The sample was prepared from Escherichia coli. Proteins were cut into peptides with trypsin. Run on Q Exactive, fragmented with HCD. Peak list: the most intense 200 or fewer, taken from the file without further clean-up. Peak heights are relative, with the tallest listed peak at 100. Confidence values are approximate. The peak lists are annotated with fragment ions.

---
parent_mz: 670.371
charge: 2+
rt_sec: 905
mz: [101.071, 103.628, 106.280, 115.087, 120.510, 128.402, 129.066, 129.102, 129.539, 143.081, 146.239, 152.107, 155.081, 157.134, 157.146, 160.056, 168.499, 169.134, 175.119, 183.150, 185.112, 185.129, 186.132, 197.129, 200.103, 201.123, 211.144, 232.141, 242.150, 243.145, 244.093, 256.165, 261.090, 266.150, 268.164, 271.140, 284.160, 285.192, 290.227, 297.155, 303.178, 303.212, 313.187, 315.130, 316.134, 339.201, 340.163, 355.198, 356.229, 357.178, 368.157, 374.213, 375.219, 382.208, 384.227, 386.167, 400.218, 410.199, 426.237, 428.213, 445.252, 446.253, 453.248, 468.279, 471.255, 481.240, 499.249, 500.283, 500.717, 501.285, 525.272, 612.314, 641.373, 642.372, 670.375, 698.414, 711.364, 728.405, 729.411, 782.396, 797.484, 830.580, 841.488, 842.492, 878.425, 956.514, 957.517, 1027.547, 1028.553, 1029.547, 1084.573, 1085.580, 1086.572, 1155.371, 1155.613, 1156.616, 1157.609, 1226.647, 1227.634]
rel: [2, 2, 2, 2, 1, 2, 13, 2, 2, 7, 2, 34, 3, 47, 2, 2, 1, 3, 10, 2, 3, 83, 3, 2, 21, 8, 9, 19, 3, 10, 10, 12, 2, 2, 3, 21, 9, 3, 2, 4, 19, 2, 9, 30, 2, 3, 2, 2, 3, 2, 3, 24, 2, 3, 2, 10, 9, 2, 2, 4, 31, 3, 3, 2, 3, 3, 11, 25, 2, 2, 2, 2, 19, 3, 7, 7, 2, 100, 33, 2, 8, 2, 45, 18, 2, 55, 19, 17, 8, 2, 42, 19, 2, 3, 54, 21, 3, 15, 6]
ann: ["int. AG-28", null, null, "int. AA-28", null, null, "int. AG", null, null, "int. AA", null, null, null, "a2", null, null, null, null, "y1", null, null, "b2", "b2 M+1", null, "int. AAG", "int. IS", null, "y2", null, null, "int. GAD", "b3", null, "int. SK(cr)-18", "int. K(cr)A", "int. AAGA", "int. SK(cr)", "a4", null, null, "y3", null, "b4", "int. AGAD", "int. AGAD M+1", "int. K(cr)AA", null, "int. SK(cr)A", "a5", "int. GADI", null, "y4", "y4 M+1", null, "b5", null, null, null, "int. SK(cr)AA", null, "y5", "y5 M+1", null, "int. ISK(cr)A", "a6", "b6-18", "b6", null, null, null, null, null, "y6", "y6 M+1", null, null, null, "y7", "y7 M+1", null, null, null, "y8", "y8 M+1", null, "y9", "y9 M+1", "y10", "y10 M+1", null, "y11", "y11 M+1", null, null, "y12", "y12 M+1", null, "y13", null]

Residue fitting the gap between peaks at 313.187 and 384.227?
Delta = 71.040; match: alanine (A) (residue mass 71.037).

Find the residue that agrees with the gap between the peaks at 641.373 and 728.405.
The match is serine (S): gap 87.032, residue mass 87.032.

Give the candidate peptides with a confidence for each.
IAAGADISK(cr)AAAGR (0.99)